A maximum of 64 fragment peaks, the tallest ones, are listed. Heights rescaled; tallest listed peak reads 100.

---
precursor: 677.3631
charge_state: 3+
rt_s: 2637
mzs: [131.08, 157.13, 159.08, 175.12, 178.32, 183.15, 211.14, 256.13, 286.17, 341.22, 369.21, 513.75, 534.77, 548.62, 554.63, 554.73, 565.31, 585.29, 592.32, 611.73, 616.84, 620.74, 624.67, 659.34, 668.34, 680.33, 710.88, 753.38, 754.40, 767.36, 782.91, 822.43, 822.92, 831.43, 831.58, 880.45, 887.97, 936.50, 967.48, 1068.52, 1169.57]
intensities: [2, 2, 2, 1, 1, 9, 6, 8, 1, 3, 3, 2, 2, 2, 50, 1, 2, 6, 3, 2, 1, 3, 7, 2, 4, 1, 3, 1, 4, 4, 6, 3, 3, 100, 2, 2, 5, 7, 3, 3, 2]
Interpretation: SAPLPGSSTGVHTALPRPER
Match confidence: strong
Error: -1.5 ppm | Cleavage: one end was not made by the enzyme
Fragment assignments: a2 (131.08); b2 (159.08); y1 (175.12); int. PL-CO (183.15); int. PL (211.14); b3 (256.13); int. TAL (286.17); a4 (341.22); b4 (369.21); y17^3+ (592.32); y11^2+ (616.84); y18^3+ (624.67); y13^2+ (710.88); y14^2+ (754.40); y15^2+ (782.91); y16-H2O^2+ (822.43); y16-NH3^2+ (822.92); y16^2+ (831.43); y17^2+ (887.97); y18^2+ (936.50)

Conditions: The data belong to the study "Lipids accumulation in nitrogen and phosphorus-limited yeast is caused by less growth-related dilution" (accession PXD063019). The study covers Yarrowia lipolytica and Rhodotorula toruloides. Sample conditions: strain: IFO0880; material: cells; method: label-free data-dependent acquisition, Orbitrap Fusion Lumos. The sample was digested using trypsin. Acquired with HCD fragmentation.